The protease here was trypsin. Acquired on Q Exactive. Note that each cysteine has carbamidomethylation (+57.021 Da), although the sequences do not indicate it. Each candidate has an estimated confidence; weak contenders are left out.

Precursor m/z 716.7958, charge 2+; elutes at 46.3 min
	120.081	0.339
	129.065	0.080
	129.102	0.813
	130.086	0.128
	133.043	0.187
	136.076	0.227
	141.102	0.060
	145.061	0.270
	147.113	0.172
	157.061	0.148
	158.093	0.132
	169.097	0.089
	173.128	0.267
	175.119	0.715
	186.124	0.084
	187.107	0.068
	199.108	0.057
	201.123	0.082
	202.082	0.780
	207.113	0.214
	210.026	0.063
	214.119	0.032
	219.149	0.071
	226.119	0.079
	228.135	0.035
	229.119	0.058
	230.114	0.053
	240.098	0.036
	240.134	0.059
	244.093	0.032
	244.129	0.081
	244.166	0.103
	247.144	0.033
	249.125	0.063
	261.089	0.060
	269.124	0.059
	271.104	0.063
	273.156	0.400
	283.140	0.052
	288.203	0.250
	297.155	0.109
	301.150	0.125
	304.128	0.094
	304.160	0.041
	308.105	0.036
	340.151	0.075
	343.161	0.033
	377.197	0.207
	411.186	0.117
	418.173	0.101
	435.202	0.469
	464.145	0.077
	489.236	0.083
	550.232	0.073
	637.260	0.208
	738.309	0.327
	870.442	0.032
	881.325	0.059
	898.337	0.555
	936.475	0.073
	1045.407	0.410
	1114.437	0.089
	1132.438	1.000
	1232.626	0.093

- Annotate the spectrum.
  y1: 175.12
y2: 304.16
y3: 435.20
y4: 550.23
y5: 637.26
y6: 738.31
y7: 898.34
y8: 1045.41
y9: 1132.44
b2: 145.06
b3: 202.08
b4: 301.15
y1-NH3: 158.09
y3-NH3: 418.17
y9-H2O: 1114.44
b4-H2O: 283.14
a4: 273.16
int. VS-H2O: 169.10
int. VS: 187.11
int. GGV: 214.12
int. GVS-H2O: 226.12
int. GVS: 244.13
int. ME: 261.09
int. FC: 308.11
int. CTSD: 464.15
immonium F: 120.08
immonium C(cam): 133.04

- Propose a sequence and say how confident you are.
  1. SGGVSFCTSDMER (99%)

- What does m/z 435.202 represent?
  m/z 435.202 is identified as y3, representing the last 3 residues (MER), charge 1+.

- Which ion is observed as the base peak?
  The m/z 1132.438 peak is y9, meaning the last 9 residues (SFCTSDMER), charge 1+.

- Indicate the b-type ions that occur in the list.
  b2, b3 and b4.